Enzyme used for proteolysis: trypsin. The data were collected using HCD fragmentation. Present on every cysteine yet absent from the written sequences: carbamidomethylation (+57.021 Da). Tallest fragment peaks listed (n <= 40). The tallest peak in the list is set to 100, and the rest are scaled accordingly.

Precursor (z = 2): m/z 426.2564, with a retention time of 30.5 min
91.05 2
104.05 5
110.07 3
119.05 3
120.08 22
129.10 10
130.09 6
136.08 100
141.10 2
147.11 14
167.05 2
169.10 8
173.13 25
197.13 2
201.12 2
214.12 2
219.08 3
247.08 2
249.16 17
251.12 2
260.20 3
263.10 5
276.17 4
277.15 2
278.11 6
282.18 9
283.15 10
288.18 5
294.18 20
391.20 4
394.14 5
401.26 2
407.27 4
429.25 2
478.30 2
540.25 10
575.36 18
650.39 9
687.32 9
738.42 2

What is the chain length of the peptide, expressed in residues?
The peptide has 7 residues.

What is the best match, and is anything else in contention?
* IYPALFK (99%)

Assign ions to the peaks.
imm. F 120.08
y1-H2O 129.10
y1-NH3 130.09
imm. Y 136.08
int. PA-CO 141.10
y1 147.11
int. PA 169.10
a2 249.16
y2-H2O 276.17
b2 277.15
int. PAL 282.18
y5^2 288.18
y2 294.18
y3 407.27
int. PALF 429.25
y4 478.30
y5 575.36
y6 738.42

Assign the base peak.
Ion: imm. Y. m/z: 136.08. Corresponds to the immonium ion of tyrosine.

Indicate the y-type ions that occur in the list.
y1, y2, y3, y4, y5 and y6.

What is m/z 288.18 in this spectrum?
m/z 288.18 is assigned as y5^2, that is, the last 5 residues (PALFK), charge 2+.

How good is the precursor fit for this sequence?
Using the theoretical m/z of 426.2549, one obtains an error of +3.5 ppm.